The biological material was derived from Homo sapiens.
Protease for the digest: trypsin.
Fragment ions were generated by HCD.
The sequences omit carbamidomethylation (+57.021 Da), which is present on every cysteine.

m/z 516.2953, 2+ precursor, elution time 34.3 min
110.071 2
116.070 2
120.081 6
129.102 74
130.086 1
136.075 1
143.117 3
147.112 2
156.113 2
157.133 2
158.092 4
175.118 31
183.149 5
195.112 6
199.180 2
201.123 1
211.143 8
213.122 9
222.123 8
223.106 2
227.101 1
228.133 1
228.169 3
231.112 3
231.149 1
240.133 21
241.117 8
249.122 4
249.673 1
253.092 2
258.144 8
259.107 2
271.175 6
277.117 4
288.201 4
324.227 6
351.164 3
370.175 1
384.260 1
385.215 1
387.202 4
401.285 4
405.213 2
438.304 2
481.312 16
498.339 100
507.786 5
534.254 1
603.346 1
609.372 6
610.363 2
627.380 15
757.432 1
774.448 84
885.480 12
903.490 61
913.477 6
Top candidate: KEFEPLLR
Estimated confidence: 0.99
Modified residues: none | Elemental formula: C48H78N12O13 | Precursor error: -4.9 ppm | Matched intensity: 75% | Cleavages seen: 7 of 7 | From protein: Phosphatidylinositol 3,4,5-trisphosphate 5-phosphatase 2 (INPPL1, O15357) | Location: 626-633 | Protein's organism: Homo sapiens | Residues whose order the peaks leave open: none
Peak labels: 120.081 F immonium; 158.092 y1-NH3; 175.118 y1; 183.149 internal PL-CO; 211.143 internal PL; 227.101 internal EP; 240.133 b2-H2O; 241.117 b2-NH3; 249.122 internal EF-CO; 249.673 y4^2+; 258.144 b2; 259.107 internal EF-H2O; 271.175 y2-NH3; 277.117 internal EF; 288.201 y2; 324.227 internal PLL; 384.260 y3-NH3; 387.202 b3-H2O; 401.285 y3; 405.213 b3; 481.312 y4-NH3; 498.339 y4; 507.786 precursor-NH3^2+; 534.254 b4; 609.372 y5-H2O; 627.380 y5; 774.448 y6; 885.480 y7-H2O; 903.490 y7